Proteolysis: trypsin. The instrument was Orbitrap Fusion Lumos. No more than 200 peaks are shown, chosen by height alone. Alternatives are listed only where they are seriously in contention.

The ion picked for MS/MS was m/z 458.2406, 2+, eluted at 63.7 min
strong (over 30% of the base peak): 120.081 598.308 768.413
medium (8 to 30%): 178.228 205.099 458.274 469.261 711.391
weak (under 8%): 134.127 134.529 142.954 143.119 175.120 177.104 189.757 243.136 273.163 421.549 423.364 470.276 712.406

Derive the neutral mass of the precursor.
From (m/z − 1.00728) × 2 we get 914.467 Da.

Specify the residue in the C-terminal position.
Arginine, i.e. R.

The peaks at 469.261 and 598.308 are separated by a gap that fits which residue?
The distance between the peaks is 129.047, which fits the residue mass of glutamate (E), 129.043.

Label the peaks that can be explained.
120.081 imm F, 175.120 y1, 177.104 a2, 205.099 b2, 243.136 internal LE, 469.261 y3, 598.308 y4, 711.391 y5, 768.413 y6

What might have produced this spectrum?
#1 FGLEFFR (almost certain)

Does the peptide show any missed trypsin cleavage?
Zero.